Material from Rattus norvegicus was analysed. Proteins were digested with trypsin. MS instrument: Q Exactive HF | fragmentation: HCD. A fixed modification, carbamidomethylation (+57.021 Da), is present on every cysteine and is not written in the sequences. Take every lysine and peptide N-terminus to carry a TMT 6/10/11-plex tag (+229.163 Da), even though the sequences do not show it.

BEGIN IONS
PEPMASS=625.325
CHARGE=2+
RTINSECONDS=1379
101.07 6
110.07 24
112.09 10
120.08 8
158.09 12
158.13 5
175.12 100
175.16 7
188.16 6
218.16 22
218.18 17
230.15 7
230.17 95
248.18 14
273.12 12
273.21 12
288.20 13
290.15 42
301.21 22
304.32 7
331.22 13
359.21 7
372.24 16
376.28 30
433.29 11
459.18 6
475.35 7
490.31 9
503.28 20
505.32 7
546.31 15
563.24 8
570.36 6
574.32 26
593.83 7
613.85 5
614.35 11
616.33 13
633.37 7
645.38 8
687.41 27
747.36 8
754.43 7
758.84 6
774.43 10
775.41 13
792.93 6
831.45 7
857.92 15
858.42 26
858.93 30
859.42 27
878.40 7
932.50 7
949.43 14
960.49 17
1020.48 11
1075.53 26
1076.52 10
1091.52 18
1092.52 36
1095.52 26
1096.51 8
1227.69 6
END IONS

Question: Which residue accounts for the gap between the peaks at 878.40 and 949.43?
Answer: A difference of 71.03 is observed; it matches alanine (A), residue mass 71.04.

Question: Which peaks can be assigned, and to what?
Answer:
y1 +R 175.12
y2 +D 290.15
y5 +SGE 563.24
y7 +AL 747.36
y8 +M 878.40
y9 +A 949.43
b1 +A 301.21
b2 +A 372.24
b3 +M 503.28
b4 +A 574.32
b5 +L 687.41
b6 +S 774.43
b7 +G 831.45
b8 +E 960.49
b9 +D 1075.53
y1-NH3 158.09
y2-NH3 273.12
y4-NH3 459.18
a1 273.21
a8 932.50
p-H2O++ 616.33
imm. R-NH3 112.09
tag ion 230.17

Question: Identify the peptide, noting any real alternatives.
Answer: AAMALSGEDR
ID confidence: 99%

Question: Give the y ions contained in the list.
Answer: y1, y2, y5, y7, y8 and y9.

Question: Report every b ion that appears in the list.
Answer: b1, b2, b3, b4, b5, b6, b7, b8 and b9.

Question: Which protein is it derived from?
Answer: UBL fusion protein SDE2 (Sde2, Q5BJN8), residues 350 to 359.